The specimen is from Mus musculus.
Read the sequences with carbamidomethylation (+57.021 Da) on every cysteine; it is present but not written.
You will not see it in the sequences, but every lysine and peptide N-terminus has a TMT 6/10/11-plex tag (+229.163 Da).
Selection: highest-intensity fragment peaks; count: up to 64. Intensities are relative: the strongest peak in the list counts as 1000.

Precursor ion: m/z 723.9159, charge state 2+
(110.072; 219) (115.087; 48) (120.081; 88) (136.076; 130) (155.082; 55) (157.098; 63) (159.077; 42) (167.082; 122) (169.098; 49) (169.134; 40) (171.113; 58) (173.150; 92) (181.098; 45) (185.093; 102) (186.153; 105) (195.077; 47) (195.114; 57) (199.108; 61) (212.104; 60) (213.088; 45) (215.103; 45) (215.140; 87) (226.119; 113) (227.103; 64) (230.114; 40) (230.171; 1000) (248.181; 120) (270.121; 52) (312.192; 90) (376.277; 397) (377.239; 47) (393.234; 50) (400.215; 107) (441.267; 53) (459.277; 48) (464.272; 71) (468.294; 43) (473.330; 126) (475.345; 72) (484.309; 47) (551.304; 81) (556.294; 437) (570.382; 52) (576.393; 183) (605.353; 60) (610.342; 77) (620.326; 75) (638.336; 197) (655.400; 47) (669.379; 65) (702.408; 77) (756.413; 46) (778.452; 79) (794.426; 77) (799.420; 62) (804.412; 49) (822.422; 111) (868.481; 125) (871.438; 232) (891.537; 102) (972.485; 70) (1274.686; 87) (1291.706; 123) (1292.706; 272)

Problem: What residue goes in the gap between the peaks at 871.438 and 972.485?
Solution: Measured gap 101.047 versus residue mass 101.048: a match to threonine (T).

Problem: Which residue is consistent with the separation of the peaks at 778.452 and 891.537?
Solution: The step is 113.085; leucine or isoleucine (L/I) has residue mass 113.084 and matches it.

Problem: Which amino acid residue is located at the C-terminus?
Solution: Lysine, symbol K.

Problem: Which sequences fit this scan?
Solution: {"PNN(+0.98)LSDTVK": "confident, 98%"}

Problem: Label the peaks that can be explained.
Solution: 230.171 [tag ion] | 556.294 [b3] | 376.277 [y1] | 871.438 [b6] | 576.393 [y3] | 891.537 [y6] | 778.452 [y5] | 475.345 [y2] | 972.485 [b7] | 669.379 [b4] | 441.267 [b2] | 756.413 [b5]